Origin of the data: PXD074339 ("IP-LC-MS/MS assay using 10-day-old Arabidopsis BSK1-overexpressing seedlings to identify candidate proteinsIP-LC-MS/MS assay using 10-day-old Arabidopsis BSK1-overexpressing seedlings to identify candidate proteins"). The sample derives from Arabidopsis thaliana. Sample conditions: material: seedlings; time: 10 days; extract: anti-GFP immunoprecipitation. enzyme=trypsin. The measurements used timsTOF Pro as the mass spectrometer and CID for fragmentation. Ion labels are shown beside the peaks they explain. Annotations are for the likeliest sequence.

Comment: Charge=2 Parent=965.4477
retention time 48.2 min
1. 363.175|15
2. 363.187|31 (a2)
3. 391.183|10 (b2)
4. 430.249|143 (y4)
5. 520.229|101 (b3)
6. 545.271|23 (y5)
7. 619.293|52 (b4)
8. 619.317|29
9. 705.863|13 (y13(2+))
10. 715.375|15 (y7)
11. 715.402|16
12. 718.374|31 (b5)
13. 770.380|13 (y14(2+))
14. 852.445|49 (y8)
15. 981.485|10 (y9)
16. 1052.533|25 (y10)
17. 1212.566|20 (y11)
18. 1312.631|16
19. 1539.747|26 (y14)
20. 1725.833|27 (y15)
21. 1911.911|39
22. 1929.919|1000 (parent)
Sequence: (cam)-FWEVVC(cam)AEHGIDPTGR
Confidence: good
Competing matches: none found
Formula: C85H124N24O26S
Bond coverage: 11 of 15
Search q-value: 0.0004
Measured neutral mass: 1928.881 Da
Residues the ladder does not order: G10-I11, P13-R16